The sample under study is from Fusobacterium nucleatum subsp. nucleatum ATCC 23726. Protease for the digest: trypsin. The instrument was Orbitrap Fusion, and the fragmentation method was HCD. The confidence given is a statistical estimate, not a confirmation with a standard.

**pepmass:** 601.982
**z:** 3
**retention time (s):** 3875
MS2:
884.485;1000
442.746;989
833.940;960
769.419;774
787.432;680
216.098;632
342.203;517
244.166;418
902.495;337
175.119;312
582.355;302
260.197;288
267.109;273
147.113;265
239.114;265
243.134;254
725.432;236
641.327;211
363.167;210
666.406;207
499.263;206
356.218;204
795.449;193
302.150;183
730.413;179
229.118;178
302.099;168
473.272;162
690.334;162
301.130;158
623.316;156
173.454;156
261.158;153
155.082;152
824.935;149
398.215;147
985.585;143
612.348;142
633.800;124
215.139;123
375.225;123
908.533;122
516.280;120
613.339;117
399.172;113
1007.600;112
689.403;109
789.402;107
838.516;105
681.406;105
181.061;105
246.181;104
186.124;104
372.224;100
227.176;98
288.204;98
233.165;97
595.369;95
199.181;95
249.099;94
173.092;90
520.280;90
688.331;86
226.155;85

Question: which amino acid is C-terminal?
R, that is, arginine.

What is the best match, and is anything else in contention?
HEC[+57.0215]VDRVIEAGHILR
Est. probability: 0.99

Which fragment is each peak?
833.940 (y14++), 769.419 (y13++), 342.203 (int(VIE)), 175.119 (y1), 582.355 (y10++), 267.109 (b2), 239.114 (a2), 666.406 (y6), 795.449 (y7), 824.935 (y14-H2O++), 633.800 (b11++), 908.533 (y8), 399.172 (b6++), 1007.600 (y9), 689.403 (y12++), 288.204 (y2), 595.369 (y5), 249.099 (b2-H2O)
Likely co-fragmented peptide: SQFILITHNK (2+, m/z 600.84): 147.113 (y1), 216.098 (b2), 261.158 (y2), 363.167 (b3), 398.215 (y3), 499.263 (y4), 612.348 (y5), 725.432 (y6), 838.516 (y7), 985.585 (y8)